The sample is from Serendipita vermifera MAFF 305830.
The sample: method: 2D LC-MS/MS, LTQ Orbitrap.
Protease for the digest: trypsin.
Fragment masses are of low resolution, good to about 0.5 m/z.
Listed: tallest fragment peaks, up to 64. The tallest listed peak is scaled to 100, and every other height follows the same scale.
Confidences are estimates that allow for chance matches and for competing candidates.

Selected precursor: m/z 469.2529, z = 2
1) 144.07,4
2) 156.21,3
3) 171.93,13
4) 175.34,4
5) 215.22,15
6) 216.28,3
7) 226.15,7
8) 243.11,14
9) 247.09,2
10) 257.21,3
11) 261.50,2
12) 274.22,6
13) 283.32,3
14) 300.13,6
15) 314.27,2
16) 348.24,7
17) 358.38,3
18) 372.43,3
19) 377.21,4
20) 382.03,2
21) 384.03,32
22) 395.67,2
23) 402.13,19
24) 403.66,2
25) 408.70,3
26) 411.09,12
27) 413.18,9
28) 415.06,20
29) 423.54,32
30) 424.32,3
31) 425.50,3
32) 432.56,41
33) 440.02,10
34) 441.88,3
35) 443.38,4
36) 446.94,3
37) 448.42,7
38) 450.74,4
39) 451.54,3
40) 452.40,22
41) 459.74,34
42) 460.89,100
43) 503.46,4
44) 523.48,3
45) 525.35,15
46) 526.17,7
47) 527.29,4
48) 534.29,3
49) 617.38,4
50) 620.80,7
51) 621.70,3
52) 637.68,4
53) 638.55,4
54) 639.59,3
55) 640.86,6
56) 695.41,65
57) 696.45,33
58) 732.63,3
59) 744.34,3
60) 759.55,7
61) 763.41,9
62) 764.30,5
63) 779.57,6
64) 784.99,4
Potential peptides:
1. [+57.0215]-NAGLNHVR (highly likely, 85%)
Modifications: carbamidomethylation on the N-terminus
Formula: C38H64N16O12
Monoisotopic mass: 936.4890 Da
Mass error: +2.4 ppm
Bond coverage: 7 of 7
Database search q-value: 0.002
Residues whose order the peaks leave open: none
Peak labels: 144.07 [a1] | 171.93 [b1] | 215.22 [a2] | 226.15 [b2-NH3] | 243.11 [b2] | 257.21 [y2-NH3] | 274.22 [y2] | 300.13 [b3] | 384.03 [y7++] | 411.09 [y3] | 413.18 [b4] | 525.35 [y4] | 526.17 [y4 isotope] | 527.29 [b5] | 695.41 [y6] | 696.45 [y6 isotope] | 763.41 [b7] | 764.30 [b7 isotope]